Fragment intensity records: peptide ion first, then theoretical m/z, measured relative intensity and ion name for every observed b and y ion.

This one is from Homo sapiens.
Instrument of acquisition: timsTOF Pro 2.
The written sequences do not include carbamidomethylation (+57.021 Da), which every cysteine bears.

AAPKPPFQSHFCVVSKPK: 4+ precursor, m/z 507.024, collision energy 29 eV
558.361:100 y5; 594.813:88 y10++; 893.477:77 y15++;
829.430:73 y14++; 459.293:68 y4; 732.377:66 y12++;
658.843:65 y11++; 780.903:60 y13++; 709.403:49 b7;
657.429:45 y6; 1101.587:45 y9; 817.460:34 y7

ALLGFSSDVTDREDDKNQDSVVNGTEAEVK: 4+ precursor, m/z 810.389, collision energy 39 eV
355.234:100 b4; 446.261:72 y4; 733.373:66 y7;
375.224:59 y3; 298.213:54 b3; 575.304:49 y5;
847.416:43 y8; 890.462:40 b9; 1132.584:30 y11;
946.484:25 y9

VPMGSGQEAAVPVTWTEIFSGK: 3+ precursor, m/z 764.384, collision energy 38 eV
928.419:100 b10; 632.832:64 y11++; 1068.536:44 y9;
682.366:42 y12++; 967.488:41 y8; 1027.488:41 b11;
472.222:39 b5; 781.409:39 y7; 291.166:38 y3;
857.382:35 b9; 680.361:32 y6; 786.345:32 b8;
529.244:31 b6; 484.248:26 y8++; 438.235:22 y4;
657.302:22 b7; 1264.657:21 y11; 1167.604:20 y10;
551.319:19 y5

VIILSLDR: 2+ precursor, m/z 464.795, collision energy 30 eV
716.430:100 y6; 603.346:81 y5; 490.262:41 y4;
829.514:12 y7; 326.244:11 b3; 290.146:6 y2;
213.160:5 b2; 439.328:5 b4; 403.230:4 y3

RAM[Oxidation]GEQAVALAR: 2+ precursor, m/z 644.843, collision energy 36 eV
600.383:100 y6; 760.341:79 b7; 561.245:77 b5;
914.505:72 y9; 859.409:56 b8; 930.446:54 b9;
728.441:51 y7; 1114.567:37 b11

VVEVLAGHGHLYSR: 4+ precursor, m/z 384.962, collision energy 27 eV
328.187:100 b3; 675.357:81 y5; 366.693:79 y6++;
538.298:79 y4; 435.222:78 y7++; 605.328:63 y11++;
926.459:61 y8; 732.379:56 y6; 1110.580:54 y10;
463.733:54 y8++; 869.438:49 y7; 997.496:23 y9;
499.252:22 y9++; 425.214:15 y3

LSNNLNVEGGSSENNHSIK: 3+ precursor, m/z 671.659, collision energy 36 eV
508.244:100 y9++; 565.265:97 y11++; 629.787:83 y12++;
356.690:82 y6++; 928.448:75 y8; 906.927:74 y17++;
841.416:73 y7; 542.293:66 b5; 347.229:63 y3;
484.288:61 y4; 736.342:60 y14++; 849.906:59 y16++;
315.166:58 b3; 656.336:55 b6; 712.374:54 y6;
598.331:53 y5; 1129.523:53 y11; 1258.566:45 y12;
429.209:45 b4; 950.443:44 y18++; 792.884:36 y15++;
1072.502:33 y10; 755.405:30 b7; 933.932:26 b18++;
1015.480:23 y9; 260.197:20 y2

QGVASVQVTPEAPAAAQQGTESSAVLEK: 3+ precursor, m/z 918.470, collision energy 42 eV
574.793:100 y11++; 276.155:65 y2; 638.823:61 y12++;
646.377:60 y6; 670.352:46 b7; 992.995:46 y20++;
942.471:45 y19++; 870.468:44 b9; 793.905:41 y16++;
389.239:40 y3; 1148.579:39 y11; 769.420:36 b8;
963.499:36 y9; 1586.802:35 y16; 356.193:34 b4;
1106.558:33 y22++; 1335.690:33 b14; 1167.600:33 b12;
733.409:32 y7; 1020.521:30 y10; 1406.727:25 b15;
862.452:17 y8

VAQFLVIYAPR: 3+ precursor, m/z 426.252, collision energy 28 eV
506.272:100 y4; 619.356:52 y5; 272.172:48 y2;
299.171:38 b3; 343.209:29 y3; 978.577:22 y8;
658.392:19 b6; 831.509:18 y7; 718.425:12 y6;
559.324:10 b5